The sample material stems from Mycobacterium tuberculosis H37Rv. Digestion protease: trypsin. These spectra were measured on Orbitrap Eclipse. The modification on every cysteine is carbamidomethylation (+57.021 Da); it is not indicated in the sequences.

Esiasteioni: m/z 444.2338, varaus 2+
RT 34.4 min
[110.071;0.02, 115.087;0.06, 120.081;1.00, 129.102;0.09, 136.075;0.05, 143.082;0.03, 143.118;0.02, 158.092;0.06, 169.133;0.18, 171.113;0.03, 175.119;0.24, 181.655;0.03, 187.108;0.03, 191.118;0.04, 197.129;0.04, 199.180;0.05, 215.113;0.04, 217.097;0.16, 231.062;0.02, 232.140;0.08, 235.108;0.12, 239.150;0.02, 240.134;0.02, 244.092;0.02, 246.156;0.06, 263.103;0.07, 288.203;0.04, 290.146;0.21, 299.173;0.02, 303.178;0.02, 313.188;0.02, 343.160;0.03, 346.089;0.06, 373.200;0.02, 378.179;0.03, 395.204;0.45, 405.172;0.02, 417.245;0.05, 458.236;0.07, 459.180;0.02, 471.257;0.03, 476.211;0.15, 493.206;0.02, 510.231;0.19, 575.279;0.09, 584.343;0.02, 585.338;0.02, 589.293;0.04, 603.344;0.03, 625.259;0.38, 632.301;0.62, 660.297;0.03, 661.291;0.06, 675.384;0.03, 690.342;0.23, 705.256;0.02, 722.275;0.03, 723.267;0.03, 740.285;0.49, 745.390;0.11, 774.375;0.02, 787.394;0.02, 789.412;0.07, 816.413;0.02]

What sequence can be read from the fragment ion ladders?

The neutral mass calculated from the precursor m/z 444.2338 and charge 2+ is 886.453 Da.

Start at 19.018 (water plus a proton) and follow the y series from the C-terminus:
y1 175.119: +156.101 = R
y2 290.146: +115.027 = D
y3 405.172: +115.026 = D
y4 476.211: +71.039 = A
y5 575.279: +99.068 = V
y6 632.301: +57.022 = G
y7 745.390: +113.089 = L/I
y8 816.413: +71.023 = A
The gap from the last y ion to the whole peptide (MH+) is 71.05, which corresponds to A

b ions: N-terminus first, starting mass one proton (1.007):
b2 143.082: +142.075 = a mass that would fit A + A
b4 313.188: +170.106 = possibly A + V, or G + L/I (order not shown)

The sequence assigned to this spectrum is AAIGVADDR, and its computed mass is 886.451 Da. The ladders do not distinguish L from I.

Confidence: almost certain
Fragment annotation: 115.09 a2, 143.08 b2, 158.09 y1-NH3, 175.12 y1, 290.15 y2, 313.19 b4, 343.16 GVAD internal, 373.20 y7^2, 405.17 y3, 459.18 y4-NH3, 476.21 y4, 575.28 y5, 632.30 y6, 745.39 y7, 816.41 y8
Another precursor seems to contribute: FDDDYGR/2 at m/z 444.18, with 232.14 y2, 263.10 b2, 395.20 y3, 510.23 y4, 625.26 y5, 740.29 y6